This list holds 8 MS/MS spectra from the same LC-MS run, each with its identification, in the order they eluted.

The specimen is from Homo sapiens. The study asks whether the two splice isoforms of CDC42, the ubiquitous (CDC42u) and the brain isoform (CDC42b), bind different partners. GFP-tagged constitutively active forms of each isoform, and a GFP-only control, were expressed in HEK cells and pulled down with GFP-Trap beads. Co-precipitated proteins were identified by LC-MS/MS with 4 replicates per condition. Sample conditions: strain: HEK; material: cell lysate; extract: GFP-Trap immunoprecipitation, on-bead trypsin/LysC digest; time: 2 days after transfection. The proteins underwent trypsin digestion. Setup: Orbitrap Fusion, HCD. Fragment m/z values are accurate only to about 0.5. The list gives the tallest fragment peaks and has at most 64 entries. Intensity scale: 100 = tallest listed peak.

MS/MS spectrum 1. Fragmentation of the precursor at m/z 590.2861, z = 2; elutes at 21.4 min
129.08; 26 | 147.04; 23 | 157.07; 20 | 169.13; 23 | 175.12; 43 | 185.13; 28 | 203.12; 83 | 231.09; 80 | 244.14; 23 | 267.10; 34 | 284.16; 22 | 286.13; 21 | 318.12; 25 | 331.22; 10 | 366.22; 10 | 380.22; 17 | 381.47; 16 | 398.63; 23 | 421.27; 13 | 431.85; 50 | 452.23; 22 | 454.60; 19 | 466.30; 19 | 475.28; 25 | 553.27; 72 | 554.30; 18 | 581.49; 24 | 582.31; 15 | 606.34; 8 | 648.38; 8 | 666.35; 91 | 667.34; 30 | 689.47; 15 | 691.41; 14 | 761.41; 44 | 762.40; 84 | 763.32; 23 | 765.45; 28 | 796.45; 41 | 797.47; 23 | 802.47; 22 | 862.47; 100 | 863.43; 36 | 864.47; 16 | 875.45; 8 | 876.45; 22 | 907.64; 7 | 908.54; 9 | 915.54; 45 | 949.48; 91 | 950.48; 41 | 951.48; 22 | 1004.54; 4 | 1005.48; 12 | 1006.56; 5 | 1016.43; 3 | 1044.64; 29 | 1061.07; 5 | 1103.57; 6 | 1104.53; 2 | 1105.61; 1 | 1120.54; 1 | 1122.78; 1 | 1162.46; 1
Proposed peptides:
* TESPVLTSSCR, probable
Protein's organism: Homo sapiens
Fragment annotation:
129.08; 26 = ? | 147.04; 23 = ? | 157.07; 20 = y1-H2O | 169.13; 23 = ? | 175.12; 43 = y1 | 185.13; 28 = ? | 203.12; 83 = a2 | 231.09; 80 = b2 | 244.14; 23 = ? | 267.10; 34 = ? | 284.16; 22 = ? | 286.13; 21 = ? | 318.12; 25 = b3 | 331.22; 10 = ? | 366.22; 10 = ? | 380.22; 17 = ? | 381.47; 16 = ? | 398.63; 23 = ? | 421.27; 13 = ? | 431.85; 50 = y8++ | 452.23; 22 = y4 | 454.60; 19 = ? | 466.30; 19 = ? | 475.28; 25 = y9++ | 553.27; 72 = y5 | 554.30; 18 = y5 isotope | 581.49; 24 = p-H2O++ | 582.31; 15 = ? | 606.34; 8 = ? | 648.38; 8 = y6-H2O | 666.35; 91 = y6 | 667.34; 30 = y6 isotope | 689.47; 15 = ? | 691.41; 14 = ? | 761.41; 44 = ? | 762.40; 84 = ? | 763.32; 23 = ? | 765.45; 28 = y7 | 796.45; 41 = ? | 797.47; 23 = ? | 802.47; 22 = ? | 862.47; 100 = y8 | 863.43; 36 = y8 isotope | 864.47; 16 = ? | 875.45; 8 = ? | 876.45; 22 = ? | 907.64; 7 = ? | 908.54; 9 = ? | 915.54; 45 = ? | 949.48; 91 = y9 | 950.48; 41 = y9 isotope | 951.48; 22 = ? | 1004.54; 4 = ? | 1005.48; 12 = b10 | 1006.56; 5 = b10 isotope | 1016.43; 3 = ? | 1044.64; 29 = ? | 1061.07; 5 = ? | 1103.57; 6 = ? | 1104.53; 2 = ? | 1105.61; 1 = ? | 1120.54; 1 = ? | 1122.78; 1 = ? | 1162.46; 1 = ?

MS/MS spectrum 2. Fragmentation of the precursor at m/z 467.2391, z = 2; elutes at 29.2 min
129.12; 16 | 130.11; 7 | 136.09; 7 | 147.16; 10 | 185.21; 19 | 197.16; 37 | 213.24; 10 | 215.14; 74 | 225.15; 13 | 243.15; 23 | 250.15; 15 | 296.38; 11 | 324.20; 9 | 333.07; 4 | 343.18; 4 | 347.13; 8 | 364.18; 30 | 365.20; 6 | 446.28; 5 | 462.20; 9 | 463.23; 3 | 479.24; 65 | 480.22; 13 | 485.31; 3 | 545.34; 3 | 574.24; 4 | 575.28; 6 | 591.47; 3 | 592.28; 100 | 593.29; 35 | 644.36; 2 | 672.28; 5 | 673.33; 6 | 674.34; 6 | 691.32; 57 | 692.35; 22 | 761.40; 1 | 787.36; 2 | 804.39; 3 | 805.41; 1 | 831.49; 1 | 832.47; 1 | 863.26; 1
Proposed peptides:
* ELVLDNCK, probable
Protein's organism: Homo sapiens
Fragment annotation:
129.12; 16 = y1-H2O | 130.11; 7 = ? | 136.09; 7 = ? | 147.16; 10 = y1 | 185.21; 19 = ? | 197.16; 37 = ? | 213.24; 10 = ? | 215.14; 74 = a2 | 225.15; 13 = b2-H2O | 243.15; 23 = b2 | 250.15; 15 = y2 | 296.38; 11 = ? | 324.20; 9 = b3-H2O | 333.07; 4 = ? | 343.18; 4 = ? | 347.13; 8 = y3-NH3 | 364.18; 30 = y3 | 365.20; 6 = y3 isotope | 446.28; 5 = ? | 462.20; 9 = y4-NH3 | 463.23; 3 = y4-NH3 isotope | 479.24; 65 = y4 | 480.22; 13 = y4 isotope | 485.31; 3 = ? | 545.34; 3 = ? | 574.24; 4 = y5-H2O | 575.28; 6 = y5-NH3 | 591.47; 3 = ? | 592.28; 100 = y5 | 593.29; 35 = y5 isotope | 644.36; 2 = ? | 672.28; 5 = ? | 673.33; 6 = y6-H2O | 674.34; 6 = ? | 691.32; 57 = y6 | 692.35; 22 = y6 isotope | 761.40; 1 = ? | 787.36; 2 = b7 | 804.39; 3 = y7 | 805.41; 1 = y7 isotope | 831.49; 1 = ? | 832.47; 1 = ? | 863.26; 1 = ?

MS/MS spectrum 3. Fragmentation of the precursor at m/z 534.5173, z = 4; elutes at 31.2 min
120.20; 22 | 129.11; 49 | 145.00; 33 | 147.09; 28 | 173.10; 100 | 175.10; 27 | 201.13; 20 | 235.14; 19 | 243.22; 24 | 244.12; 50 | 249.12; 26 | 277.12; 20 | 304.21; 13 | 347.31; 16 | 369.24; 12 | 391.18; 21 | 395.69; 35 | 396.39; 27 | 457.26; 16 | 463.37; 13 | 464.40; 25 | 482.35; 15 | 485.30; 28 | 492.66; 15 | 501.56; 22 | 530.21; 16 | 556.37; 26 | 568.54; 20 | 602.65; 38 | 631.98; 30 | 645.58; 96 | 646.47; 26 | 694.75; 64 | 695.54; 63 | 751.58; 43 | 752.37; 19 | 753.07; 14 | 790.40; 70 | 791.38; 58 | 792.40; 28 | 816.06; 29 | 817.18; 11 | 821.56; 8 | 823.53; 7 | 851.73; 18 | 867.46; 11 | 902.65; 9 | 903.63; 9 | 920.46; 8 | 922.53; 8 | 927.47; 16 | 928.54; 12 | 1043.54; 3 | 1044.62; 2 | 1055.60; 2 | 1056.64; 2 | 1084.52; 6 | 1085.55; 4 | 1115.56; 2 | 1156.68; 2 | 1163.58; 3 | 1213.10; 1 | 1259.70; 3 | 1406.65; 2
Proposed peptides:
* DGASCAELVSFKHPHVANPR, probable
Protein's organism: Homo sapiens
Fragment annotation:
120.20; 22 = F immonium | 129.11; 49 = ? | 145.00; 33 = a2 | 147.09; 28 = ? | 173.10; 100 = b2 | 175.10; 27 = y1 | 201.13; 20 = ? | 235.14; 19 = ? | 243.22; 24 = ? | 244.12; 50 = b3 | 249.12; 26 = ? | 277.12; 20 = ? | 304.21; 13 = ? | 347.31; 16 = y6++ | 369.24; 12 = y3-NH3 | 391.18; 21 = ? | 395.69; 35 = y7++ | 396.39; 27 = ? | 457.26; 16 = y4 | 463.37; 13 = ? | 464.40; 25 = y8++ | 482.35; 15 = ? | 485.30; 28 = ? | 492.66; 15 = ? | 501.56; 22 = y13+++ | 530.21; 16 = p-H2O++++ | 556.37; 26 = y5 | 568.54; 20 = ? | 602.65; 38 = y16+++ | 631.98; 30 = ? | 645.58; 96 = y11++ | 646.47; 26 = ? | 694.75; 64 = y12++ | 695.54; 63 = ? | 751.58; 43 = y13++ | 752.37; 19 = ? | 753.07; 14 = ? | 790.40; 70 = y7 or b15++ | 791.38; 58 = ? | 792.40; 28 = ? | 816.06; 29 = y14++ | 817.18; 11 = ? | 821.56; 8 = ? | 823.53; 7 = ? | 851.73; 18 = y15++ | 867.46; 11 = ? | 902.65; 9 = ? | 903.63; 9 = ? | 920.46; 8 = ? | 922.53; 8 = ? | 927.47; 16 = y8 | 928.54; 12 = ? | 1043.54; 3 = ? | 1044.62; 2 = ? | 1055.60; 2 = y9 | 1056.64; 2 = ? | 1084.52; 6 = ? | 1085.55; 4 = ? | 1115.56; 2 = ? | 1156.68; 2 = ? | 1163.58; 3 = ? | 1213.10; 1 = ? | 1259.70; 3 = ? | 1406.65; 2 = ?

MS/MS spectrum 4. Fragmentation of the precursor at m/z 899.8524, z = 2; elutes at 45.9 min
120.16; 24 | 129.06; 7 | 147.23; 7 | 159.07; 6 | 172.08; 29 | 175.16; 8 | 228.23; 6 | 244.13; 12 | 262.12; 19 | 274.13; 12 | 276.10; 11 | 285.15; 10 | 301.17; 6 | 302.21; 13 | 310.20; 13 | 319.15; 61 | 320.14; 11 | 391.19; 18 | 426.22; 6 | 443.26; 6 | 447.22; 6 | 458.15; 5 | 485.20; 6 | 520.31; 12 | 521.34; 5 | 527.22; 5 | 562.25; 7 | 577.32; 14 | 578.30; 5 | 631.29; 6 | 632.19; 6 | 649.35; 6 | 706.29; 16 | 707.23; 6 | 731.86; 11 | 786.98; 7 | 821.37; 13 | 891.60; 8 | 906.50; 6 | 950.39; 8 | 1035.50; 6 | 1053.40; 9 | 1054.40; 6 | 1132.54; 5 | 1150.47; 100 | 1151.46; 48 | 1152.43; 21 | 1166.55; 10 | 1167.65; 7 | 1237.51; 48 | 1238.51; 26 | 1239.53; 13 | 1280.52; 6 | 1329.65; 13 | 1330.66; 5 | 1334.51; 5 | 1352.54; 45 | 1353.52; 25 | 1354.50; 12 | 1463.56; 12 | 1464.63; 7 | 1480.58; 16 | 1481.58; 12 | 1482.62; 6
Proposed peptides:
* NGFQDSPCEDEWESR, probable
Protein's organism: Homo sapiens
Fragment annotation:
120.16; 24 = F immonium | 129.06; 7 = ? | 147.23; 7 = ? | 159.07; 6 = W immonium | 172.08; 29 = b2 | 175.16; 8 = y1 | 228.23; 6 = ? | 244.13; 12 = y2-H2O | 262.12; 19 = y2 | 274.13; 12 = ? | 276.10; 11 = ? | 285.15; 10 = ? | 301.17; 6 = b3-H2O | 302.21; 13 = b3-NH3 | 310.20; 13 = ? | 319.15; 61 = b3 | 320.14; 11 = ? | 391.19; 18 = y3 | 426.22; 6 = ? | 443.26; 6 = ? | 447.22; 6 = b4 | 458.15; 5 = ? | 485.20; 6 = ? | 520.31; 12 = ? | 521.34; 5 = ? | 527.22; 5 = y8++ | 562.25; 7 = b5 | 577.32; 14 = y4 | 578.30; 5 = y4 isotope | 631.29; 6 = b6-H2O | 632.19; 6 = ? | 649.35; 6 = b6 | 706.29; 16 = y5 | 707.23; 6 = y5 isotope | 731.86; 11 = y12-H2O++ | 786.98; 7 = ? | 821.37; 13 = y6 | 891.60; 8 = ? | 906.50; 6 = ? | 950.39; 8 = y7 | 1035.50; 6 = y8-H2O | 1053.40; 9 = y8 | 1054.40; 6 = y8 isotope | 1132.54; 5 = y9-H2O | 1150.47; 100 = y9 | 1151.46; 48 = y9 isotope | 1152.43; 21 = ? | 1166.55; 10 = ? | 1167.65; 7 = ? | 1237.51; 48 = y10 | 1238.51; 26 = y10 isotope | 1239.53; 13 = ? | 1280.52; 6 = ? | 1329.65; 13 = ? | 1330.66; 5 = ? | 1334.51; 5 = y11-H2O | 1352.54; 45 = y11 | 1353.52; 25 = y11 isotope | 1354.50; 12 = ? | 1463.56; 12 = y12-NH3 | 1464.63; 7 = y12-NH3 isotope | 1480.58; 16 = y12 | 1481.58; 12 = y12 isotope | 1482.62; 6 = ?

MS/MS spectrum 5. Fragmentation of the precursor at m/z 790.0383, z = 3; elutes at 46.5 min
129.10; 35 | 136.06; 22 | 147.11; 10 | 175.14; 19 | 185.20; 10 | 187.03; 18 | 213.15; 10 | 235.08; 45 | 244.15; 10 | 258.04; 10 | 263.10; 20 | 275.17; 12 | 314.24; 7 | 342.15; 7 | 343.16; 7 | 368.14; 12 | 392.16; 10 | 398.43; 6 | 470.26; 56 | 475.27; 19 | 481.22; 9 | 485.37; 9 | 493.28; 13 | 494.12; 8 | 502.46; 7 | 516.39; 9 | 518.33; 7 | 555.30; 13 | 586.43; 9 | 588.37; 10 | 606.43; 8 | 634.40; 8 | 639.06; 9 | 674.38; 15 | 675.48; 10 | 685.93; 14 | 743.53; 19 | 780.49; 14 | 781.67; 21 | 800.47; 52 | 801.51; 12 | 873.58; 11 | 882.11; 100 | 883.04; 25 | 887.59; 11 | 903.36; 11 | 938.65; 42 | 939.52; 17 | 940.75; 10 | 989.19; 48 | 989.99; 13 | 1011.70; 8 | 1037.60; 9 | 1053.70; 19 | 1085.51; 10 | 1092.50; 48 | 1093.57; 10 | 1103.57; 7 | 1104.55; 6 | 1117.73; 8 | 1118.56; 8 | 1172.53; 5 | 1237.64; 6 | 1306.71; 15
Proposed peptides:
* DFETLYNDCTNASSRPGRPPK, probable
Protein's organism: Homo sapiens
Fragment annotation:
129.10; 35 = y1-H2O | 136.06; 22 = Y immonium | 147.11; 10 = y1 | 175.14; 19 = ? | 185.20; 10 = ? | 187.03; 18 = ? | 213.15; 10 = ? | 235.08; 45 = a2 | 244.15; 10 = y2 | 258.04; 10 = ? | 263.10; 20 = b2 | 275.17; 12 = ? | 314.24; 7 = ? | 342.15; 7 = ? | 343.16; 7 = ? | 368.14; 12 = ? | 392.16; 10 = b3 | 398.43; 6 = ? | 470.26; 56 = ? | 475.27; 19 = b4-H2O | 481.22; 9 = ? | 485.37; 9 = ? | 493.28; 13 = b4 | 494.12; 8 = ? | 502.46; 7 = ? | 516.39; 9 = ? | 518.33; 7 = ? | 555.30; 13 = ? | 586.43; 9 = ? | 588.37; 10 = y16+++ or b5-H2O | 606.43; 8 = b5 | 634.40; 8 = y12++ or y6-NH3 | 639.06; 9 = ? | 674.38; 15 = ? | 675.48; 10 = ? | 685.93; 14 = y13++ | 743.53; 19 = y14++ | 780.49; 14 = ? | 781.67; 21 = b14++ | 800.47; 52 = y15++ | 801.51; 12 = ? | 873.58; 11 = ? | 882.11; 100 = y16++ | 883.04; 25 = ? | 887.59; 11 = ? | 903.36; 11 = ? | 938.65; 42 = y17++ | 939.52; 17 = ? | 940.75; 10 = ? | 989.19; 48 = y18++ | 989.99; 13 = ? | 1011.70; 8 = ? | 1037.60; 9 = ? | 1053.70; 19 = y19++ | 1085.51; 10 = ? | 1092.50; 48 = ? | 1093.57; 10 = ? | 1103.57; 7 = ? | 1104.55; 6 = ? | 1117.73; 8 = ? | 1118.56; 8 = ? | 1172.53; 5 = ? | 1237.64; 6 = ? | 1306.71; 15 = ?

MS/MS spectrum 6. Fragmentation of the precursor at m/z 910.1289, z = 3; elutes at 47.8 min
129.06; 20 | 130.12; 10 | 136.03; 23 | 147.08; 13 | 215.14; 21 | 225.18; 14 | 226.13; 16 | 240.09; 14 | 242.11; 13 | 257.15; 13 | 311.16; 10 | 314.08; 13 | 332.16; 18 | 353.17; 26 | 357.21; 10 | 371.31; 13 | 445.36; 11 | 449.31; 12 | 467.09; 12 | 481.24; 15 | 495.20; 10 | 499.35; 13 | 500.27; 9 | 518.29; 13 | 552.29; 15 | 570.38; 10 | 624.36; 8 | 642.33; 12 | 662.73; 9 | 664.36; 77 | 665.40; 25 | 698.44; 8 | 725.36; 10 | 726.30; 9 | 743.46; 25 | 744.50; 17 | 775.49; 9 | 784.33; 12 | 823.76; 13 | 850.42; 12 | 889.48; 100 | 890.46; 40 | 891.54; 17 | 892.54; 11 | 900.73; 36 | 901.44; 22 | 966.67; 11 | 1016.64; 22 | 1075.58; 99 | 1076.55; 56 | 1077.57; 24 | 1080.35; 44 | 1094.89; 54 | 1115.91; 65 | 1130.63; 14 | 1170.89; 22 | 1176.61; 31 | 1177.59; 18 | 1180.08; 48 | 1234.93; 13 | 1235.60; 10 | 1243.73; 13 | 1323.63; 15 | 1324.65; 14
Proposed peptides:
* ELQQAQTTRPESTQIQPQPGFCIK, probable
Protein's organism: Homo sapiens
Fragment annotation:
129.06; 20 = y1-H2O | 130.12; 10 = ? | 136.03; 23 = ? | 147.08; 13 = y1 | 215.14; 21 = a2 | 225.18; 14 = b2-H2O | 226.13; 16 = ? | 240.09; 14 = ? | 242.11; 13 = y2-H2O | 257.15; 13 = ? | 311.16; 10 = ? | 314.08; 13 = ? | 332.16; 18 = ? | 353.17; 26 = b3-H2O | 357.21; 10 = ? | 371.31; 13 = b3 | 445.36; 11 = y8++ | 449.31; 12 = ? | 467.09; 12 = ? | 481.24; 15 = b4-H2O | 495.20; 10 = ? | 499.35; 13 = b4 | 500.27; 9 = ? | 518.29; 13 = ? | 552.29; 15 = b5-H2O | 570.38; 10 = b5 | 624.36; 8 = ? | 642.33; 12 = ? | 662.73; 9 = ? | 664.36; 77 = y6 | 665.40; 25 = y6 isotope | 698.44; 8 = b6 | 725.36; 10 = ? | 726.30; 9 = ? | 743.46; 25 = ? | 744.50; 17 = ? | 775.49; 9 = y7-NH3 | 784.33; 12 = ? | 823.76; 13 = ? | 850.42; 12 = ? | 889.48; 100 = y8 | 890.46; 40 = y8 isotope | 891.54; 17 = ? | 892.54; 11 = ? | 900.73; 36 = b8 | 901.44; 22 = ? | 966.67; 11 = ? | 1016.64; 22 = ? | 1075.58; 99 = ? | 1076.55; 56 = ? | 1077.57; 24 = ? | 1080.35; 44 = y19++ | 1094.89; 54 = ? | 1115.91; 65 = y20++ | 1130.63; 14 = y10 | 1170.89; 22 = ? | 1176.61; 31 = ? | 1177.59; 18 = ? | 1180.08; 48 = y21++ | 1234.93; 13 = ? | 1235.60; 10 = ? | 1243.73; 13 = y22++ | 1323.63; 15 = ? | 1324.65; 14 = ?

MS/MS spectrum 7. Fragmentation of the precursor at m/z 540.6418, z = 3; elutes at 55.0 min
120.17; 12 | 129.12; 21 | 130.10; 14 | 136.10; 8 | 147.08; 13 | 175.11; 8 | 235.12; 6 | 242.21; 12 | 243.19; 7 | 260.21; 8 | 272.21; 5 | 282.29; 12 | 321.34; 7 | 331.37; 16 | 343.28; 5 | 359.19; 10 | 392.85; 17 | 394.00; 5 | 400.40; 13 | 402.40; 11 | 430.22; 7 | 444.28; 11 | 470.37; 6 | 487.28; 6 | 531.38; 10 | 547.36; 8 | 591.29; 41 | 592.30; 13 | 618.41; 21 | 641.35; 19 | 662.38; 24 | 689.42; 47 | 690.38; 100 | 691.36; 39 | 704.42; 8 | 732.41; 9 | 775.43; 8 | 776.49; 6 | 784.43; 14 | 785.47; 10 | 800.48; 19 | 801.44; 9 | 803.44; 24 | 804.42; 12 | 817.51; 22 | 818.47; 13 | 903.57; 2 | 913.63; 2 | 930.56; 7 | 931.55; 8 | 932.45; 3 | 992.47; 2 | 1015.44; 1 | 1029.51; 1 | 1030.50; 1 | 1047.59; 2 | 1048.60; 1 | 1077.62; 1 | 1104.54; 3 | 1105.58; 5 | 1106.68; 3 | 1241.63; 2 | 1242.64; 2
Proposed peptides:
* ARDTFVLQASSLAIK, confident
Protein's organism: Homo sapiens
Fragment annotation:
120.17; 12 = F immonium | 129.12; 21 = y1-H2O | 130.10; 14 = ? | 136.10; 8 = ? | 147.08; 13 = y1 | 175.11; 8 = ? | 235.12; 6 = ? | 242.21; 12 = y2-H2O | 243.19; 7 = ? | 260.21; 8 = y2 | 272.21; 5 = ? | 282.29; 12 = ? | 321.34; 7 = ? | 331.37; 16 = y3 | 343.28; 5 = b3 | 359.19; 10 = ? | 392.85; 17 = ? | 394.00; 5 = ? | 400.40; 13 = y8-H2O++ | 402.40; 11 = b7++ | 430.22; 7 = ? | 444.28; 11 = y4 | 470.37; 6 = ? | 487.28; 6 = ? | 531.38; 10 = y5 | 547.36; 8 = ? | 591.29; 41 = b5 | 592.30; 13 = b5 isotope | 618.41; 21 = y6 | 641.35; 19 = ? | 662.38; 24 = a6 | 689.42; 47 = y7 | 690.38; 100 = b6 | 691.36; 39 = b6 isotope | 704.42; 8 = ? | 732.41; 9 = ? | 775.43; 8 = ? | 776.49; 6 = ? | 784.43; 14 = ? | 785.47; 10 = ? | 800.48; 19 = y8-NH3 | 801.44; 9 = y8-NH3 isotope | 803.44; 24 = b7 | 804.42; 12 = b7 isotope | 817.51; 22 = y8 | 818.47; 13 = y8 isotope | 903.57; 2 = ? | 913.63; 2 = ? | 930.56; 7 = y9 | 931.55; 8 = b8 | 932.45; 3 = b8 isotope | 992.47; 2 = ? | 1015.44; 1 = ? | 1029.51; 1 = ? | 1030.50; 1 = ? | 1047.59; 2 = ? | 1048.60; 1 = ? | 1077.62; 1 = ? | 1104.54; 3 = ? | 1105.58; 5 = ? | 1106.68; 3 = ? | 1241.63; 2 = ? | 1242.64; 2 = ?

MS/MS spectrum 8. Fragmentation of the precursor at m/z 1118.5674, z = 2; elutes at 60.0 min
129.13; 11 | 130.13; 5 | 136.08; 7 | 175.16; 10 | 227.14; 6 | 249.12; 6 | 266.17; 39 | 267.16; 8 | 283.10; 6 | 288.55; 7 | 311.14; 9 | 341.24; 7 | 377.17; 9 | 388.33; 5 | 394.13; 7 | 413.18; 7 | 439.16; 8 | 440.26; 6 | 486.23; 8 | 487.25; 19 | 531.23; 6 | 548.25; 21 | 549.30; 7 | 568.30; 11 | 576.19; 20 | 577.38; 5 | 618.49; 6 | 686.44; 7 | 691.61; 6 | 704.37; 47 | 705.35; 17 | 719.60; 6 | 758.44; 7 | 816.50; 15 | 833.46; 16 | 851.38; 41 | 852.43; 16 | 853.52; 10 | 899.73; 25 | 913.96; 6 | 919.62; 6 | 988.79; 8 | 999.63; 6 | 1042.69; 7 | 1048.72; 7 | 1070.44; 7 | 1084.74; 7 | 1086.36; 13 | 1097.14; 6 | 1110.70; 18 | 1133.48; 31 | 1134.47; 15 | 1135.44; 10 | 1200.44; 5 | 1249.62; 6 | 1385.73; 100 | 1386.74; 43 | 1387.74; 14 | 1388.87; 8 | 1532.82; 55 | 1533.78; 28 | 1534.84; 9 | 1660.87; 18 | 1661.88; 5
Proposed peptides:
* FYQHKFPEVEDVVMVNVR, confident
Protein's organism: Homo sapiens
Fragment annotation:
129.13; 11 = ? | 130.13; 5 = ? | 136.08; 7 = Y immonium | 175.16; 10 = y1 | 227.14; 6 = ? | 249.12; 6 = ? | 266.17; 39 = ? | 267.16; 8 = ? | 283.10; 6 = a2 | 288.55; 7 = ? | 311.14; 9 = b2 | 341.24; 7 = ? | 377.17; 9 = ? | 388.33; 5 = y3 | 394.13; 7 = ? | 413.18; 7 = ? | 439.16; 8 = b3 | 440.26; 6 = ? | 486.23; 8 = ? | 487.25; 19 = y4 | 531.23; 6 = ? | 548.25; 21 = a4 | 549.30; 7 = ? | 568.30; 11 = ? | 576.19; 20 = b4 | 577.38; 5 = b4 isotope | 618.49; 6 = y5 | 686.44; 7 = b5-H2O | 691.61; 6 = ? | 704.37; 47 = b5 | 705.35; 17 = b5 isotope | 719.60; 6 = ? | 758.44; 7 = ? | 816.50; 15 = y7 | 833.46; 16 = b6-H2O | 851.38; 41 = b6 | 852.43; 16 = b6 isotope | 853.52; 10 = ? | 899.73; 25 = y15++ | 913.96; 6 = ? | 919.62; 6 = ? | 988.79; 8 = ? | 999.63; 6 = ? | 1042.69; 7 = y9-H2O | 1048.72; 7 = ? | 1070.44; 7 = ? | 1084.74; 7 = ? | 1086.36; 13 = ? | 1097.14; 6 = ? | 1110.70; 18 = ? | 1133.48; 31 = ? | 1134.47; 15 = ? | 1135.44; 10 = ? | 1200.44; 5 = ? | 1249.62; 6 = ? | 1385.73; 100 = y12 | 1386.74; 43 = y12 isotope | 1387.74; 14 = ? | 1388.87; 8 = ? | 1532.82; 55 = y13 | 1533.78; 28 = y13 isotope | 1534.84; 9 = ? | 1660.87; 18 = y14 | 1661.88; 5 = y14 isotope